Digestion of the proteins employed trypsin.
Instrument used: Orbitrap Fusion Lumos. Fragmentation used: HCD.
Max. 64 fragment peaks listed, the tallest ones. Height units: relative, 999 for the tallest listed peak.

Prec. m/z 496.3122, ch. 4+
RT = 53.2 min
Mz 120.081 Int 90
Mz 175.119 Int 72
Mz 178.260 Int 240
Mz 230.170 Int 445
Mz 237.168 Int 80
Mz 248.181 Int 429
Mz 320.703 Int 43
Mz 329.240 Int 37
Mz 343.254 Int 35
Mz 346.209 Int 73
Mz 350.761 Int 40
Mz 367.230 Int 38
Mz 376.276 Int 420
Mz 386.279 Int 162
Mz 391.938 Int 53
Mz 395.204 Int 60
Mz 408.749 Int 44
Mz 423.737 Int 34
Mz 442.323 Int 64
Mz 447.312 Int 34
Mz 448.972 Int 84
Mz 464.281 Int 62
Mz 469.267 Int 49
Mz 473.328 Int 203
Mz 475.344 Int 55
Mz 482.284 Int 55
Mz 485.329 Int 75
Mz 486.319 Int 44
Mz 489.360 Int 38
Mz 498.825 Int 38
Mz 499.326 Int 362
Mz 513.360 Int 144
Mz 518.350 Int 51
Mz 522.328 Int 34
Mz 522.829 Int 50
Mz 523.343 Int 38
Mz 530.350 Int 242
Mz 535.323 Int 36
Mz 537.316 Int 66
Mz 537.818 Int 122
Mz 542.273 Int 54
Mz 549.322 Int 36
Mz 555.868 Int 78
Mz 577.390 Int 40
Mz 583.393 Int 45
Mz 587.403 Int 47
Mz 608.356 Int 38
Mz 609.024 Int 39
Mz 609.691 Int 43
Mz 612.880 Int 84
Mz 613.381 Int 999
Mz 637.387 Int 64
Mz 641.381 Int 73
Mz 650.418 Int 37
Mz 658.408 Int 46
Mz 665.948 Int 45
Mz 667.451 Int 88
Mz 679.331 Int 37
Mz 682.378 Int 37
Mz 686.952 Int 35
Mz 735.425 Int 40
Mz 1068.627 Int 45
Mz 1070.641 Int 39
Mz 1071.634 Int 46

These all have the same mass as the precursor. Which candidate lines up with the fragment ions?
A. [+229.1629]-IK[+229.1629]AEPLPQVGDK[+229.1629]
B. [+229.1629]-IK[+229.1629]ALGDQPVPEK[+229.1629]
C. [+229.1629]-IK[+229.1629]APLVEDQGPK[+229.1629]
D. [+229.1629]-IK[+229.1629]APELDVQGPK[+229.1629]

D, namely [+229.1629]-IK[+229.1629]APELDVQGPK[+229.1629].

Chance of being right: 99%
Identified fragments: 230.170 (whole tag); 237.168 (y(2)++); 343.254 (b(1)+); 350.761 (b(2)++); 376.276 (y(1)+); 386.279 (b(3)++); 473.328 (y(2)+); 499.326 (b(5)++); 530.350 (y(3)+); 555.868 (b(6)++); 613.381 (b(7)++); 641.381 (y(4)-NH3+); 658.408 (y(4)+)